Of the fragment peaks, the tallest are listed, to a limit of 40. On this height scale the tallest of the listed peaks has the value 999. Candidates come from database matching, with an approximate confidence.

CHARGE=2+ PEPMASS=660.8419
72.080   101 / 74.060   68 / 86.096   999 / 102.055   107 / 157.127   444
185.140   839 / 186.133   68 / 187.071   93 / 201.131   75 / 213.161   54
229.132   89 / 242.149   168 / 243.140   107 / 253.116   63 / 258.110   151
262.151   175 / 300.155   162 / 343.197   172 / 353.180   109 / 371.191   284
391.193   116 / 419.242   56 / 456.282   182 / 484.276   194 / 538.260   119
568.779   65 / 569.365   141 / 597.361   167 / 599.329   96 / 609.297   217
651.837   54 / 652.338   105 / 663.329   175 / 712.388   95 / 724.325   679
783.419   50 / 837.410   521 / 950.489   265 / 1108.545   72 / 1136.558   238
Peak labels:
262.151  y2
391.193  y3
538.260  y4
609.297  y5
724.325  y6
837.410  y7
950.489  y8
1136.558  y10
568.779  y10++
242.149  b3
371.191  b4
484.276  b5
597.361  b6
712.388  b7
783.419  b8
353.180  b4-H2O
343.197  a4
456.282  a5
569.365  a6
651.837  precursor-H2O++
187.071  internal-GE
258.110  internal-AGE
300.155  internal-GEL
86.096  imm(L/I)
102.055  imm(E)
Peptide matches:
* LAGELLDAFESR, probability 0.99
Precursor mass error: -2.2 ppm; Matched intensity: 70%; Source protein: Small ribosomal subunit protein uS7 (rpsG, G4STM2); Location: 120-131

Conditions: The sample was sourced from Methylotuvimicrobium alcaliphilum 20Z. Sample conditions: material: cells; medium: Pi medium with methane. Proteolysis: trypsin. What were the spectra measured on? 6550 iFunnel Q-TOF LC/MS.